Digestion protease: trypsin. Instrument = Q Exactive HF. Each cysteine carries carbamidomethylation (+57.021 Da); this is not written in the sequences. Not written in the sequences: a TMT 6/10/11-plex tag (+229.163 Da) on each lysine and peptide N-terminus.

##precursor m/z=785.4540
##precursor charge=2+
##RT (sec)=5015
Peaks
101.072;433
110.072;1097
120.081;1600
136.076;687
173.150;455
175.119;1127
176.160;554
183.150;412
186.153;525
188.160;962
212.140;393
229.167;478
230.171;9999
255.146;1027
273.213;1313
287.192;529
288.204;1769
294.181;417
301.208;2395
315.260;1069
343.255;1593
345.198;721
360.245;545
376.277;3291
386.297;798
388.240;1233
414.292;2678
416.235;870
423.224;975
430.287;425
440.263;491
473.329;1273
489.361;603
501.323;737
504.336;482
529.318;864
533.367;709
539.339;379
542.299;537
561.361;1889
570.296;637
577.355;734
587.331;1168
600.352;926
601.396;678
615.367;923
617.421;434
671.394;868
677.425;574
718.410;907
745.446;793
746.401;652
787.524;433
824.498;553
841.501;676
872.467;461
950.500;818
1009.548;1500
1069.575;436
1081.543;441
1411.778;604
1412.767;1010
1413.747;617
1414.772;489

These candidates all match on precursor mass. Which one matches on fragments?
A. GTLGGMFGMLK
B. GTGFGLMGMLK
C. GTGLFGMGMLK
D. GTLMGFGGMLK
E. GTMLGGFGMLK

A fits best.

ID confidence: very high, 99%
Marked peaks: immonium F = 120.081; whole tag = 230.171; b1 = 287.192; a2 = 360.245; y1 = 376.277; b2 = 388.240; a3 = 473.329; y2 = 489.361; b3 = 501.323; b5 = 615.367; y4 = 677.425; y5 = 824.498; b8 = 950.500; y8 = 1069.575; b9 = 1081.543